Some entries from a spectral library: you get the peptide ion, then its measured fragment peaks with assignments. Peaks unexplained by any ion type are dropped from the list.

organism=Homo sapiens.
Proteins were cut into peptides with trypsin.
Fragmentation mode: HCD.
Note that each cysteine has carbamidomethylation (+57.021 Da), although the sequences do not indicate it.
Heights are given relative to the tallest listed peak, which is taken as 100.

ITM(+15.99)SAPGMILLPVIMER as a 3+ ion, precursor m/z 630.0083
104.053|5 immonium M
175.119|12 y1
197.129|8 b2-H2O
199.181|4 int IL-CO
227.176|3 int IL
286.122|3 int PGM
310.213|5 int LPV
372.708|14 y6(2+)
399.206|4 int PGMI
435.203|5 y3
502.233|5 b5-H2O
512.291|5 int PGMIL
520.245|8 b5
548.287|14 y4
647.354|7 y5
674.318|7 b7
727.383|3 y6-NH3
744.408|100 y6
787.347|7 b8-H2O
805.359|19 b8
857.492|17 y7
900.431|6 b9-H2O
918.444|14 b9
970.576|12 y8
1013.516|3 b10-H2O
Probability: 99%

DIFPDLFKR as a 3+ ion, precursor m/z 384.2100
120.081|36 immonium F
175.120|13 y1
185.092|4 int PD-CO
201.124|100 a2
213.087|13 int PD
217.134|5 y3-NH3(2+)
229.119|7 b2
245.129|3 int FP
282.188|4 y4(2+)
303.213|5 y2
326.173|5 int PDL
339.702|4 y5(2+)
360.154|4 int FPD
379.222|6 y6-H2O(2+)
388.227|97 y6(2+)
445.245|2 a4
450.283|13 y3
461.762|30 y7(2+)
473.240|1 b4
563.367|26 y4
661.374|3 y5-NH3
678.395|43 y5
775.447|23 y6
Probability: 90%